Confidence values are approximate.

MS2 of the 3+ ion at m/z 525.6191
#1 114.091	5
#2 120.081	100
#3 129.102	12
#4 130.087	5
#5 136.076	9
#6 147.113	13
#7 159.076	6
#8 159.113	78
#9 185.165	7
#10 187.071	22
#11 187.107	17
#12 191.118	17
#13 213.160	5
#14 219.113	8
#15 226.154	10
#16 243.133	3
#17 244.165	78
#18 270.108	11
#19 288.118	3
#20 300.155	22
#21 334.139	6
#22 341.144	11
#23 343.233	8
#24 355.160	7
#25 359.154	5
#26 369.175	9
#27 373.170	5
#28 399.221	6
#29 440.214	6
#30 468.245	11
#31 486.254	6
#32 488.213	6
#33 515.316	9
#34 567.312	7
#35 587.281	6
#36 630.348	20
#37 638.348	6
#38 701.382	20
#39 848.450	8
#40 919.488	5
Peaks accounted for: y1 +K 147.11; y2 +P 244.17; y3 +V 343.23; y5 +AT 515.32; y6 +D 630.35; y7 +A 701.38; y8 +F 848.45; y9 +A 919.49; b2 +SV 187.11; b4 +GE 373.17; b5 +L 486.25; y1-H2O 129.10; y1-NH3 130.09; y2-H2O 226.15; b4-H2O 355.16; b5-H2O 468.25; b6-H2O 567.31; b7-H2O 638.35; a2 159.11; int(GE-CO) 159.08; int(LV-CO) 185.17; int(GE) 187.07; int(AF-CO) 191.12; int(LV) 213.16; int(AF) 219.11; int(EL) 243.13; int(DAT-H2O) 270.11; int(DAT) 288.12; int(GEL) 300.16; int(FAD) 334.14; int(ADAT) 359.15; int(VGEL) 399.22; imm. F 120.08
Candidates, best first:
  SVGELVAAFADATVPK, probability 0.99
Chemical formula: C71H115N17O23 | Theoretical neutral mass: 1573.8352 Da | Precursor mass error: +0.2 ppm | Backbone bonds with an ion: 11 of 15 | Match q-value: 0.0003 | Observed mass: 1573.835 Da | Order not shown by the fragments: S1-V2, G3-E4, V6-A7, A12-T13

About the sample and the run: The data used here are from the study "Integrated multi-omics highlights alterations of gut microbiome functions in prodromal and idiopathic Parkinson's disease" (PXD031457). Conditions of this sample: organism: human gut metagenome; material: feces. Enzymatic digestion was performed using trypsin. Which instrument? Q Exactive HF.